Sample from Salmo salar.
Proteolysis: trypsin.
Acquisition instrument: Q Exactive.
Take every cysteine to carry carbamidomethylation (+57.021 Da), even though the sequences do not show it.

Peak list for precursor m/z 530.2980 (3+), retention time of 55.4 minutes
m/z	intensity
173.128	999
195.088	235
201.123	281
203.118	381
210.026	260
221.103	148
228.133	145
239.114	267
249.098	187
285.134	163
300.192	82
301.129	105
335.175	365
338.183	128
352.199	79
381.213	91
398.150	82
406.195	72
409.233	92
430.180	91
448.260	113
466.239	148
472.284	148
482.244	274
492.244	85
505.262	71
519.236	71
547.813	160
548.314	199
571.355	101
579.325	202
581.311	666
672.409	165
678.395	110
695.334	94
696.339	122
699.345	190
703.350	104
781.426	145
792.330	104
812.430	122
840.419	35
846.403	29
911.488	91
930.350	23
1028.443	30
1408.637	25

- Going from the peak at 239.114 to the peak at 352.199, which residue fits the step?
  They sit 113.085 apart, and that matches leucine or isoleucine (L/I) (residue mass 113.084).

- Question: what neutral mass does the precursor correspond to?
  1587.872 Da, which is the difference m/z − 1.00728 multiplied by 3.

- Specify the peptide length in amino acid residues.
  It contains 15 residues.

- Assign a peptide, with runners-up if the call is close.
  THINVVIIGHVDSGK
P(correct): 0.90
Other candidates: THINVIVIGHVDSGK (confidence 0.05)
These differ by one swap of neighbours.

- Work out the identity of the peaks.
  y4 (406.195); y5 (505.262); y7 (699.345); y8 (812.430); b2 (239.114); b3 (352.199); b4 (466.239); y4-NH3^2 (195.088); b2-H2O (221.103)

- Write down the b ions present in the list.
  b2, b3 and b4.